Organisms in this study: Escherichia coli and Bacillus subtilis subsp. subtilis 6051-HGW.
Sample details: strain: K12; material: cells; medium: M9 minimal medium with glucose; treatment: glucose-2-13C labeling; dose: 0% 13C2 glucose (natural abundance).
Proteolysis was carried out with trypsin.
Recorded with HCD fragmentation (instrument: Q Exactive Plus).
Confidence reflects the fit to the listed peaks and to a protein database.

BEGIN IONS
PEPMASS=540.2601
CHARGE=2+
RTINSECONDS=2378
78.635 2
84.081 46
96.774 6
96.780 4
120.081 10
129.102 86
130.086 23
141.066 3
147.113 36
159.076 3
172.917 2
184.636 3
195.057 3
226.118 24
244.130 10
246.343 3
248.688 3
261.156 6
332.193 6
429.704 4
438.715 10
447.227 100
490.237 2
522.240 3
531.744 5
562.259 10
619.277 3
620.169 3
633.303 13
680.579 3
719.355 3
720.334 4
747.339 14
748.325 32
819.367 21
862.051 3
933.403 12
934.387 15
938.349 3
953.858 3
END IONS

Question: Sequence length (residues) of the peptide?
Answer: Residue count: 9.

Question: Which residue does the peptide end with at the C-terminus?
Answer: K, lysine.

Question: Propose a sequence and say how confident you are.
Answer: ADFREEANK
ID confidence: high, 99%
Not ruled out: none

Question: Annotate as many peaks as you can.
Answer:
mz,ion
447.23,y7^2
129.10,y1-18
84.08,imm. K-17
147.11,y1
748.33,b6
130.09,y1-17
819.37,b7
933.40,b8
120.08,imm. F
562.26,internal-FREE
438.72,y7-17^2
244.13,y2-17
332.19,y3
261.16,y2
531.74,parent-17^2
720.33,a6
159.08,a2
619.28,b5
490.24,b4

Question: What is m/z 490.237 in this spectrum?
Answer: The peak at m/z 490.237 comes from b4, that is, the first 4 residues (ADFR), charge 1+.

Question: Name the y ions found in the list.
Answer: y1, y2, y3 and y7.

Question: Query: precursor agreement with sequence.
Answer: Against the calculated m/z of 540.2594, the error is +1.2 ppm.